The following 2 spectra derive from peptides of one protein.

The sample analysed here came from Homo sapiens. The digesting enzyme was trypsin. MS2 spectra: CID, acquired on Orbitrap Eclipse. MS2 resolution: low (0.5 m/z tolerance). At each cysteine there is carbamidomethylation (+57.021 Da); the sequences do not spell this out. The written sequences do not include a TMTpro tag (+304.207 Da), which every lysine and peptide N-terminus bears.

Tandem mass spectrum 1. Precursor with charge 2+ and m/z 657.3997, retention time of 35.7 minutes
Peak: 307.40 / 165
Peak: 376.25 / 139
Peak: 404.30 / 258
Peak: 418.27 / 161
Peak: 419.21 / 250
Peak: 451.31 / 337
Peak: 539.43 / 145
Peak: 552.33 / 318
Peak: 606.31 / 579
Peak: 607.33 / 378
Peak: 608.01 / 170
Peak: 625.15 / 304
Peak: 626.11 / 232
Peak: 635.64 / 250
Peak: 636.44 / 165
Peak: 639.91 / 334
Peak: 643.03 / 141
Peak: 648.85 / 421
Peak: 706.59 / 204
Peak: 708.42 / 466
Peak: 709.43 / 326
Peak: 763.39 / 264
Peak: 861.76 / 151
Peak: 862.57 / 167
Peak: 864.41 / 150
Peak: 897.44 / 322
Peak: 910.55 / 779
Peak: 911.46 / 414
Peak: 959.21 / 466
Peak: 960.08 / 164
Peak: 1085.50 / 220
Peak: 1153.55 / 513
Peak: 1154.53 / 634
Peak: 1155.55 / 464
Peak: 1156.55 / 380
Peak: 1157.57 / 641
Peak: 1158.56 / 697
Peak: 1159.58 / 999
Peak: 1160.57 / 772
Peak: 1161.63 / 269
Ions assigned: 376.25 a_1; 404.30 b_1; 451.31 y_1; 552.33 y_2; 606.31 b_3; 708.42 y_4; 910.55 y_6; 911.46 y_6 isotope
Proposed peptide: VSDGVTK
Estimated confidence: 85%

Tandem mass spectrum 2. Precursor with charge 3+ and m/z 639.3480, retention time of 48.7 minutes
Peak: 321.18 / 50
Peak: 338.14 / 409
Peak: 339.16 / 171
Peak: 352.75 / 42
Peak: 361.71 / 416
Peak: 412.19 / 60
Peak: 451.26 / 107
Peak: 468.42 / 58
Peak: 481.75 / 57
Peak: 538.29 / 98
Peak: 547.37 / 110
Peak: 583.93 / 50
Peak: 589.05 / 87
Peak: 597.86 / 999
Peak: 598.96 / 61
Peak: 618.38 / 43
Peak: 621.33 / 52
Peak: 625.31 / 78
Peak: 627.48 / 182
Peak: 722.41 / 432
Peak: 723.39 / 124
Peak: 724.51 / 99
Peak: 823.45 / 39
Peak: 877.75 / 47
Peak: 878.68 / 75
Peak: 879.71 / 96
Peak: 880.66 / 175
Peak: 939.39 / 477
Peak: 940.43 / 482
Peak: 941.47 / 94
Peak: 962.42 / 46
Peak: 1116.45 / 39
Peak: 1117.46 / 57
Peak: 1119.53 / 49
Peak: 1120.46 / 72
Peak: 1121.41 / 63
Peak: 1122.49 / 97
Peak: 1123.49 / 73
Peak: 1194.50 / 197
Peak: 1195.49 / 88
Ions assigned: 361.71 y_4 2+; 412.19 y_5 2+; 451.26 y_1; 481.75 b_6 2+; 538.29 y_2; 547.37 b_2 or b_7 2+; 589.05 b_8-H2O 2+; 597.86 b_8 2+; 618.38 b_3; 625.31 y_3; 722.41 y_4; 723.39 y_4 isotope; 823.45 y_5; 962.42 b_6; 1194.50 b_8; 1195.49 b_8 isotope
Proposed peptide: LEATQDMTPSSK
Estimated confidence: 99%

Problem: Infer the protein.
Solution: Microtubule-associated protein 2 (MAP2, P11137).